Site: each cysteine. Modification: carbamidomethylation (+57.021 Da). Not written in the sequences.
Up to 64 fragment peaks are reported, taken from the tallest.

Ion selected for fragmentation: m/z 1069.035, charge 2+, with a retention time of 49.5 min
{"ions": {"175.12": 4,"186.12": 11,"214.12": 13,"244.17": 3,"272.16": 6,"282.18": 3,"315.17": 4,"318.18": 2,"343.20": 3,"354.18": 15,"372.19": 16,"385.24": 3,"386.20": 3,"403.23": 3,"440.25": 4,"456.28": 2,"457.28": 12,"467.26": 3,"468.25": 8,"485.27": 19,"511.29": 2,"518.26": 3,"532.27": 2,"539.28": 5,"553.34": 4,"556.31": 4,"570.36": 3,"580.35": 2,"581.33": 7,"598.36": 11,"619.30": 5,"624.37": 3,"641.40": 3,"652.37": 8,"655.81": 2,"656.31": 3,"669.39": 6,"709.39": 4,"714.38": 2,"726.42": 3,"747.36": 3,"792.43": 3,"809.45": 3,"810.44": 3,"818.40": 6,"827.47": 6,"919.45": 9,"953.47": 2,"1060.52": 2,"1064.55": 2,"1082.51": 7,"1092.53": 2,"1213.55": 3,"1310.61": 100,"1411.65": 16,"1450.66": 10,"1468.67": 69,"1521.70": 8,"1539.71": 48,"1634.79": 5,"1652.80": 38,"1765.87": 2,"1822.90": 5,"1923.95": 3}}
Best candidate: NVTGILAGTPMYTAQSEVER
Reliability: confident
Modifications: none; Monoisotopic mass: 2136.0521 Da; Matched intensity: 92%; Bond coverage: 17 of 19; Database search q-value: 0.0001; Precursor neutral mass: 2136.055 Da; Order taken from the database: N1-V2, V18-E19
What each peak is: 175.12 [y1], 403.23 [y3], 532.27 [y4], 619.30 [y5], 747.36 [y6], 818.40 [y7], 919.45 [y8], 1082.51 [y9], 1213.55 [y10], 1310.61 [y11], 655.81 [y11(2+)], 1411.65 [y12], 1468.67 [y13], 1539.71 [y14], 1652.80 [y15], 1765.87 [y16], 1822.90 [y17], 1923.95 [y18], 214.12 [b2], 315.17 [b3], 372.19 [b4], 485.27 [b5], 598.36 [b6], 669.39 [b7], 726.42 [b8], 827.47 [b9], 386.20 [y3-NH3], 1450.66 [y13-H2O], 1521.70 [y14-H2O], 1634.79 [y15-H2O], 953.47 [y18-H2O(2+)], 354.18 [b4-H2O], 467.26 [b5-H2O], 468.25 [b5-NH3], 580.35 [b6-H2O], 581.33 [b6-NH3], 652.37 [b7-NH3], 709.39 [b8-NH3], 809.45 [b9-H2O], 810.44 [b9-NH3], 186.12 [a2], 457.28 [a5], 570.36 [a6], 641.40 [a7], 1060.52 [precursor-NH3(2+)], 272.16 [internal TGI], 343.20 [internal LAGT], 385.24 [internal TGIL], 656.31 [y11(2+) 13C]

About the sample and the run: organism=Synechocystis sp. PCC 6803 substr. GT-I. The sample: strain: PCC 6803 substrain GT-I; material: cells; medium: BG-11; setting: turbidostat photobioreactor, artificial day-night light regime, 7% CO2. Cleaved with trypsin. The peptide ions were fragmented by HCD; the mass spectrometer was Q Exactive HF.